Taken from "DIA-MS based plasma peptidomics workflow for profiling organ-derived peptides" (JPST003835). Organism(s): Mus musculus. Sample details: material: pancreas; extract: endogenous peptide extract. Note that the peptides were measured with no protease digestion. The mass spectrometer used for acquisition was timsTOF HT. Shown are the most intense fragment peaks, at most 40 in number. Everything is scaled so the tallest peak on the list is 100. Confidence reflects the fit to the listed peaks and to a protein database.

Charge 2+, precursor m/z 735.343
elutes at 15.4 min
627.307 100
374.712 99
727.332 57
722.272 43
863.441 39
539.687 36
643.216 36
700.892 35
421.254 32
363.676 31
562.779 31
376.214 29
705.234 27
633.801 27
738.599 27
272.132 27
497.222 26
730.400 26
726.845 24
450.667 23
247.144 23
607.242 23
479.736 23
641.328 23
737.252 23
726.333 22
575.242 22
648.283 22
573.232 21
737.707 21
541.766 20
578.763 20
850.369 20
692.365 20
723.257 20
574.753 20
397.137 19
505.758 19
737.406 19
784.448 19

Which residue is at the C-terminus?
Arginine, written R.

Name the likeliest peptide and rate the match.
SEENFDGNRVFR (high, 99%)

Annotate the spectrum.
* 627.307 = y10++
* 374.712 = y6++
* 722.272 = b6
* 863.441 = y7
* 421.254 = y3
* 562.779 = y9++
* 705.234 = b6-NH3
* 247.144 = internal VF
* 607.242 = b5
* 726.333 = prec-H2O++
* 648.283 = b11++
* 574.753 = b10++
* 505.758 = y8++